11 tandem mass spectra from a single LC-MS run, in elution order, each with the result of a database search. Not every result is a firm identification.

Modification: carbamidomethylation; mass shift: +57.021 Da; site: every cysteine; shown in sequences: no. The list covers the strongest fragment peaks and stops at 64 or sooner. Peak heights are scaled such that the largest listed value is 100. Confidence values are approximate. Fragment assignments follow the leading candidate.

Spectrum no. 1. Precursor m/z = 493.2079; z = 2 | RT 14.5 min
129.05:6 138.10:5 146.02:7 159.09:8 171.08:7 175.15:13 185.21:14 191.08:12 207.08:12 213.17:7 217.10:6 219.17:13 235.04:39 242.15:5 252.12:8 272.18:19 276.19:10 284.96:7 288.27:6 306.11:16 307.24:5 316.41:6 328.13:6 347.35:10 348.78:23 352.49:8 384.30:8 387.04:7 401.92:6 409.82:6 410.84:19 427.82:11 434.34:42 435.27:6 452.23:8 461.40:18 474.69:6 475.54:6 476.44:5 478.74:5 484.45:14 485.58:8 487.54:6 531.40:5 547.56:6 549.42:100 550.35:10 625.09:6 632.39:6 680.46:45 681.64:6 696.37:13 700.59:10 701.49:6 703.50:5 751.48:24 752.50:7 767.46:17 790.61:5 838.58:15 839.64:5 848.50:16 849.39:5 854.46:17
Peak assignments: y1+ +R at 175.15, y2+ +T at 276.19, y3+ +A at 347.35, y4+ +S at 434.34, y5+ +D at 549.42, y6+ +M at 680.46, y7+ +A at 751.48, y8+ +S at 838.58, b2+ +M(ox)S at 235.04, b3+ +A at 306.11, y5-H2O+ at 531.40, b2-H2O+ at 217.10, b3-H2O+ at 288.27, a2+ at 207.08, precursor-H2O++ at 484.45, y4+ iso1 at 435.27, y5+ iso1 at 550.35, y6+ iso1 at 681.64, y7+ iso1 at 752.50, y8+ iso1 at 839.64
Shortlist:
1. M(ox)SAMDSATR (confidence 60%)
2. MSAM(ox)DSATR (confidence 40%)
Too few site-determining ions to place the modification firmly.
Organism: Methylorubrum extorquens

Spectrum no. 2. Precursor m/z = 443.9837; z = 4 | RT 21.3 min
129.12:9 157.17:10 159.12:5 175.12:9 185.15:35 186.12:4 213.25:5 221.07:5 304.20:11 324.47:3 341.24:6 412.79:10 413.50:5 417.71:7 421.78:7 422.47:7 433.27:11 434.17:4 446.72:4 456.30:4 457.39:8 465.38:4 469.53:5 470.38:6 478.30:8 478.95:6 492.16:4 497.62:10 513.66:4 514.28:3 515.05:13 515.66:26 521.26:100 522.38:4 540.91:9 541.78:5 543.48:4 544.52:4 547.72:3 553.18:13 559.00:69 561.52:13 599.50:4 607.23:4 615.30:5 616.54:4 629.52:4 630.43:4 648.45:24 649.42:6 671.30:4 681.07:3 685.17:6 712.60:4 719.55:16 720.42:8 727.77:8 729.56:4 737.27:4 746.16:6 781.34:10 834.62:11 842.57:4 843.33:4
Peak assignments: y1+ +R at 175.12, y2+ +E at 304.20, y3+ +E at 433.27, y4+ +Q at 561.52, y5+ +S at 648.45, y6+ +A at 719.55, y7+ +D at 834.62, y12+++ at 497.62, y13++ +A at 781.34, y13+++ at 521.26, y14+++ +L at 559.00, b2+ +VL at 213.25, b8++ at 470.38, y1-H2O+ at 157.17, a2+ at 185.15, y3+ iso1 at 434.17, y5+ iso1 at 649.42, y6+ iso1 at 720.42
Shortlist:
1. VLAIREEKDASQEER (confidence 99%)
Mass error: -0.4 ppm | Explained intensity: 57% | Backbone bonds with an ion: 10 of 14 | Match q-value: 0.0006

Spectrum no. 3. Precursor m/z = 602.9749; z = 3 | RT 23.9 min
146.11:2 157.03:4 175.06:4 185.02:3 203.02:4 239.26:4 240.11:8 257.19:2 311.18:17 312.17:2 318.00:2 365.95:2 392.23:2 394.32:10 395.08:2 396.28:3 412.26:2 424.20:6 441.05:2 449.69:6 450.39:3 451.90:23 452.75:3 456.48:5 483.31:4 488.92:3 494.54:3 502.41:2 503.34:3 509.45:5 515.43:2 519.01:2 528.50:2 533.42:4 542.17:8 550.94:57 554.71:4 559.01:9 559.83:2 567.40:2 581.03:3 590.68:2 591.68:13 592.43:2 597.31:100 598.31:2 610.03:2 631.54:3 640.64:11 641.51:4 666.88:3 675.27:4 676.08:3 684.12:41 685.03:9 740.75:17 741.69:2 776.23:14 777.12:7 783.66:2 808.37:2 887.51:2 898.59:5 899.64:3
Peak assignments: y1+ +R at 175.06, y5+ at 503.34, y7++ +RK at 394.32, y8++ +D at 451.90, y9++ +D at 509.45, y10++ +V at 559.01, y11++ +Y at 640.64, y12++ +S at 684.12, y13++ +L at 740.75, y14++ +A at 776.23, b2-NH3+ at 240.11, b3-NH3+ at 311.18, b4-NH3+ at 424.20, precursor-H2O+++ at 597.31
Shortlist:
1. QQALSYVDDRKGEAAR (confidence 99%)
Mass error: +0.5 ppm | Explained intensity: 55% | Backbone bonds with an ion: 10 of 15 | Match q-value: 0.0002

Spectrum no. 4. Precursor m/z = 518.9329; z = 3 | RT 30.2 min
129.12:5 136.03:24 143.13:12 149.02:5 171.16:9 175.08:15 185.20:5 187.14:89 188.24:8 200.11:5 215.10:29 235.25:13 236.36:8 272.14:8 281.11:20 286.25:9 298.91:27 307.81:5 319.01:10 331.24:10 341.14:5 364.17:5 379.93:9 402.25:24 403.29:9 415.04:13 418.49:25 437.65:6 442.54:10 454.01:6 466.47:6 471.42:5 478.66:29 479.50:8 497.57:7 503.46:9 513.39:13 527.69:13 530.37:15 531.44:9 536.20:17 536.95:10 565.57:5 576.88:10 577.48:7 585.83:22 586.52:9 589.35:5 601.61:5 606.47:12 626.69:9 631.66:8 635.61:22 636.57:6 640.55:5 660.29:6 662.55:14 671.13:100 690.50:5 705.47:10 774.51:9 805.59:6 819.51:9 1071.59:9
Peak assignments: y1+ +R at 175.08, y5+ at 606.47, y6+ +V at 705.47, y7+ +N at 819.51, y9+ +DH at 1071.59, y9++ at 536.20, y10++ +V at 585.83, y11++ +V at 635.61, y12++ +A at 671.13, b2+ +TL at 215.10, b3+ +A at 286.25, y2-H2O+ at 272.14, y5-NH3+ at 589.35, b10-H2O++ at 530.37, a2+ at 187.14, precursor-H2O+++ at 513.39
Shortlist:
1. TLAVVDHNVQTSDR (confidence 99%)
Mass error: -1.9 ppm | Explained intensity: 44% | Backbone bonds with an ion: 8 of 13 | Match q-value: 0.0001 | Organism: Methylorubrum extorquens

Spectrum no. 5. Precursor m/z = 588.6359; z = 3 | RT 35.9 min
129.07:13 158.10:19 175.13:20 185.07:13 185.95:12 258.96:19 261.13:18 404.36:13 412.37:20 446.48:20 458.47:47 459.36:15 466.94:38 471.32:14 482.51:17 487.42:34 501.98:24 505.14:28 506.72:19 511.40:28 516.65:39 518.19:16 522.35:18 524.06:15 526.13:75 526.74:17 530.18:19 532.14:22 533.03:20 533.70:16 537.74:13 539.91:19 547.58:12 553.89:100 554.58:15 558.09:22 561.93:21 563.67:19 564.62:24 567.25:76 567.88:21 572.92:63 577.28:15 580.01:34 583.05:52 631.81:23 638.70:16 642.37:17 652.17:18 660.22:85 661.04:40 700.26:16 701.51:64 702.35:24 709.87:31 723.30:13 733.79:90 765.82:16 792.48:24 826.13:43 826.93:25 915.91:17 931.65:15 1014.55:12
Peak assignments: y1+ +R at 175.13, y8++ at 466.94, y9++ +V at 516.65, y10++ +T at 567.25, y11++ +E at 631.81, y12++ +G at 660.22, y13++ +M(ox) at 733.79, y14+++ +Q at 532.14, y15++ +G at 826.13, y1-NH3+ at 158.10, y6-H2O+ at 701.51, precursor-H2O+++ at 583.05, y6-H2O+ iso1 at 702.35
Shortlist:
1. LGQM(ox)GETVNVRPGYAR (confidence 90%)
Mass error: +4.2 ppm | Explained intensity: 33% | Backbone bonds with an ion: 9 of 15 | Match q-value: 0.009 | Organism: Methylorubrum extorquens

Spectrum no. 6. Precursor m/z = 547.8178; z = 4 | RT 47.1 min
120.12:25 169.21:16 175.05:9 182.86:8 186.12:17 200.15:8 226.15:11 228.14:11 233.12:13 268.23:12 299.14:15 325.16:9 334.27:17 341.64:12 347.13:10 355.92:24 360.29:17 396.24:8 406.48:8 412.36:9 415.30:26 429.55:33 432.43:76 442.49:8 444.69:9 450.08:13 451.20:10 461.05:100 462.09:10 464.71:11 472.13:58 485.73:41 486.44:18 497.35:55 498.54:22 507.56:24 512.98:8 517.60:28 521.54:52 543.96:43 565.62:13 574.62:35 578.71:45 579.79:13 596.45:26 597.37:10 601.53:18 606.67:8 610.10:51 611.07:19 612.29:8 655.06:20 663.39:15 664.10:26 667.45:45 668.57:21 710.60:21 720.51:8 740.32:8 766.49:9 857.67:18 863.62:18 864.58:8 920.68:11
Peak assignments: y1+ +R at 175.05, y3+ +NA at 360.29, y4+ +H at 497.35, y5+ +V at 596.45, y6+ +A at 667.45, y6++ at 334.27, y7+ +V at 766.49, y8+ +P at 863.62, y8++ at 432.43, y9+ +G at 920.68, y9++ at 461.05, y10++ +L at 517.60, y11++ +N at 574.62, y12++ +A at 610.10, y14++ +FL at 740.32, b7+ at 710.60, b7++ at 355.92, b8+ +F at 857.67, b8++ at 429.55, b9++ +L at 485.73, b10++ +A at 521.54, b11++ +N at 578.71, b13++ +LG at 663.39, F immonium at 120.12, y4+ iso1 at 498.54, y5+ iso1 at 597.37, y6+ iso1 at 668.57, y8+ iso1 at 864.58
Shortlist:
1. TGKRPAVFLANLGPVAVHNAR (confidence 99%)
Mass error: +1.5 ppm | Explained intensity: 61% | Backbone bonds with an ion: 13 of 20 | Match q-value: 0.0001

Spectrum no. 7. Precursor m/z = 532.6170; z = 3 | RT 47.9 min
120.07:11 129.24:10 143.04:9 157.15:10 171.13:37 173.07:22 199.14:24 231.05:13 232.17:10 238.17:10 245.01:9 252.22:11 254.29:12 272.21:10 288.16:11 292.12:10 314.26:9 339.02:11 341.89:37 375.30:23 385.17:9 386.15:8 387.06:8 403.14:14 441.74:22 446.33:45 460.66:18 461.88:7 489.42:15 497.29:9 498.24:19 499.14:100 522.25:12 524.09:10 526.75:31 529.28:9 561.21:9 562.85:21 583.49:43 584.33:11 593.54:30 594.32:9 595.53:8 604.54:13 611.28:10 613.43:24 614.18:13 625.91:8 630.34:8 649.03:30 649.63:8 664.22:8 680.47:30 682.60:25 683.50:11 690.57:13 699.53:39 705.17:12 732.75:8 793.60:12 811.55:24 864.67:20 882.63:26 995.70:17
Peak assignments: y3+ +SLR at 375.30, y4+ +A at 446.33, y5+ +H at 583.49, y6+ +V at 682.60, y6++ at 341.89, y7+ +E at 811.55, y8+ +A at 882.63, y9+ +I at 995.70, y10++ +E at 562.85, y11++ +T at 613.43, y12++ +A at 649.03, y13++ +T at 699.53, b2+ +TP at 199.14, a2+ at 171.13, a3+ at 272.21, precursor-H2O+++ at 526.75, y5+ iso1 at 584.33, y6+ iso1 at 683.50
Shortlist:
1. TPTATEIAEVHASLR (confidence 99%)
Mass error: -1.4 ppm | Explained intensity: 43% | Backbone bonds with an ion: 11 of 14 | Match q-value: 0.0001 | Organism: Methylorubrum extorquens

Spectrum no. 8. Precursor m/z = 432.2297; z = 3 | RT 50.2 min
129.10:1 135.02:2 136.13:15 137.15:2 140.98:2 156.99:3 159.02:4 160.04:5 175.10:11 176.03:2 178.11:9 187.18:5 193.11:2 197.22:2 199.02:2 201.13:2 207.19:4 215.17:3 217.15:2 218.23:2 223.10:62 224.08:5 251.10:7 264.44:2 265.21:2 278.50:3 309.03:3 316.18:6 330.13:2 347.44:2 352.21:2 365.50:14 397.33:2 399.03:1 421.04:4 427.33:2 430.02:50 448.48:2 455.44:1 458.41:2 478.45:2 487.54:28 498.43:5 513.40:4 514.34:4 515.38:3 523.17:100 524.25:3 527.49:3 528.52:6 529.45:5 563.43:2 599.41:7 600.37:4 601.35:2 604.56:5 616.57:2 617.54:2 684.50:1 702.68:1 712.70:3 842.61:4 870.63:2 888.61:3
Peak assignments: y1+ +R at 175.10, y5+ at 616.57, y6++ +L at 365.50, y7++ +E at 430.02, y8++ +D at 487.54, y9++ +A at 523.17, y10++ +Y at 604.56, b2+ +SY at 251.10, a2+ at 223.10, Y immonium at 136.13
Shortlist:
1. SYADELTALRR (confidence 99%)
Mass error: -0.3 ppm | Explained intensity: 64% | Backbone bonds with an ion: 7 of 10 | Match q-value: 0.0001

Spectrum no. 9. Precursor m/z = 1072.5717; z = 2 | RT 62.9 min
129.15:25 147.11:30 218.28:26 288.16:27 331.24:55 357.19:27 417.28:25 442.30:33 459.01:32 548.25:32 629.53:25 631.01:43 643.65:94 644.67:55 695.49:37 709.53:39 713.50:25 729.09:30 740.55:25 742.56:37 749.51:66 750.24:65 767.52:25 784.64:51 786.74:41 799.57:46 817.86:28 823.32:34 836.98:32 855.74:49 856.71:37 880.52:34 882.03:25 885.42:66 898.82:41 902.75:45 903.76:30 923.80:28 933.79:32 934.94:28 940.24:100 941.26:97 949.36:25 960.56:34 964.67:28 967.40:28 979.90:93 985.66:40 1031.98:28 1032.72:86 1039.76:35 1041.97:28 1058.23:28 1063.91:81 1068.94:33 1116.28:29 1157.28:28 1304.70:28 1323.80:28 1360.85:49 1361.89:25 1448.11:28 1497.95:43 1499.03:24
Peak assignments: y1+ +K at 147.11, y2+ +A at 218.28, y3+ +I at 331.24, y6+ +AIQ at 643.65, y9+ +GTT at 902.75, y15+ at 1360.85, y16+ +H at 1497.95, y16++ at 749.51, y18++ +LV at 855.74, y20++ +TF at 979.90, b3+ +GET at 288.16, b5+ +FL at 548.25, b7+ +VH at 784.64, b9+ +GG at 898.82, b10+ +S at 985.66, y1-H2O+ at 129.15, y16-H2O++ at 740.55, b4-H2O+ at 417.28, b6-H2O+ at 629.53, b7-NH3+ at 767.52, b9-H2O+ at 880.52, precursor-H2O++ at 1063.91, y9+ iso1 at 903.76, y15+ iso1 at 1361.89, y16+ iso1 at 1499.03
Shortlist:
1. GETFLVHGGSSGIGTTAIQIAK (confidence 99%)
Mass error: +0.7 ppm | Explained intensity: 41% | Backbone bonds with an ion: 13 of 21 | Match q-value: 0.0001

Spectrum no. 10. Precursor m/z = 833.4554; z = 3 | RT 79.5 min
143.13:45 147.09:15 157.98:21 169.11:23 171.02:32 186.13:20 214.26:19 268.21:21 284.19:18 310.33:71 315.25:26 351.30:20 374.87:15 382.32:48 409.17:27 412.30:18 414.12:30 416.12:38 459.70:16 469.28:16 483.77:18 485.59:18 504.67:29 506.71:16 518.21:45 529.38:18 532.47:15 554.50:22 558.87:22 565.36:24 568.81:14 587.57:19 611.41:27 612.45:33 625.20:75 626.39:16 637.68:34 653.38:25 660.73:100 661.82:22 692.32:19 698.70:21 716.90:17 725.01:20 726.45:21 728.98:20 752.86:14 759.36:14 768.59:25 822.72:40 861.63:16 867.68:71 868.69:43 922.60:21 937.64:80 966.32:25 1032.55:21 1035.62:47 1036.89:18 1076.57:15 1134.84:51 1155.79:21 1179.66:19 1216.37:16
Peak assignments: y1+ +K at 147.09, y2+ +Y at 310.33, y3+ +V at 409.17, y5+ +DL at 637.68, y7+ +GQ at 822.72, y8+ +D at 937.64, y10+ +EI at 1179.66, b3+ +AVI at 284.19, b5+ +GA at 412.30, b8+ +LKD at 768.59, b11+ +VPA at 1035.62, b12+ +V at 1134.84, b13++ +N at 625.20, b14++ +A at 660.73, b15++ +E at 725.01, b19-H2O++ at 922.60, b21-H2O++ at 1036.89, a2+ at 143.13, b9+ or b18++ at 867.68
Shortlist:
1. AVIGALKDVPAVNAEIDGQDLVYK (confidence 99%)
Mass error: +0.6 ppm | Explained intensity: 44% | Backbone bonds with an ion: 14 of 23 | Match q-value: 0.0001

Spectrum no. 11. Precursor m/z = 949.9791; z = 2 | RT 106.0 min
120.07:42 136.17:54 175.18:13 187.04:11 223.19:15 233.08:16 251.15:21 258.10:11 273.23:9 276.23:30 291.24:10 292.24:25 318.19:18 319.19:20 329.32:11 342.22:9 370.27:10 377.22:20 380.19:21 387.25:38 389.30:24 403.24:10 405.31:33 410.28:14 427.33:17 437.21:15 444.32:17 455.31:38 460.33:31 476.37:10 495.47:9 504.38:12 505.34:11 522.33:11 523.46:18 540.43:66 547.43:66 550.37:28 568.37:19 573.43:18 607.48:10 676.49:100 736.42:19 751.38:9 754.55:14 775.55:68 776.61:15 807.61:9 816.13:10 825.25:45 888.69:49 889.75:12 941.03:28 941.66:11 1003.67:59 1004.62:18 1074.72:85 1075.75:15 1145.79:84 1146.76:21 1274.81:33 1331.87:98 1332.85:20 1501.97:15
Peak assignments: y1+ +R at 175.18, y2+ +T at 276.23, y3+ +I at 389.30, y4+ +A at 460.33, y5+ +S at 547.43, y6+ +E at 676.49, y7+ +V at 775.55, y8+ +L at 888.69, y9+ +D at 1003.67, y10+ +A at 1074.72, y11+ +A at 1145.79, y11++ at 573.43, y12+ +E at 1274.81, y13+ +G at 1331.87, y15+ +GL at 1501.97, b2+ +YS at 251.15, b4+ +FG at 455.31, b5+ +L at 568.37, b7+ +GE at 754.55, b2-H2O+ at 233.08, b3-H2O+ at 380.19, b4-H2O+ at 437.21, b5-H2O+ at 550.37, b6-H2O+ at 607.48, b7-H2O+ at 736.42, b8-H2O+ at 807.61, a2+ at 223.19, a3+ at 370.27, a4+ at 427.33, a5+ at 540.43, y16++ or b8+ at 825.25, precursor-H2O++ at 941.03, F immonium at 120.07, y7+ iso1 at 776.61, y8+ iso1 at 889.75, y9+ iso1 at 1004.62, y10+ iso1 at 1075.75, y11+ iso1 at 1146.76, y13+ iso1 at 1332.85
Shortlist:
1. YSFGLGEAADLVESAITR (confidence 99%)
Mass error: +0.8 ppm | Explained intensity: 76% | Backbone bonds with an ion: 16 of 17 | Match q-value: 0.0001 | Organism: Methylorubrum extorquens

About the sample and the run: Source species: Methylorubrum extorquens PA1. Conditions of this sample: strain: PA1; material: bacterial cells. enzyme=trypsin. Instrument: Orbitrap Fusion, HCD. Fragment m/z values are accurate only to about 0.5.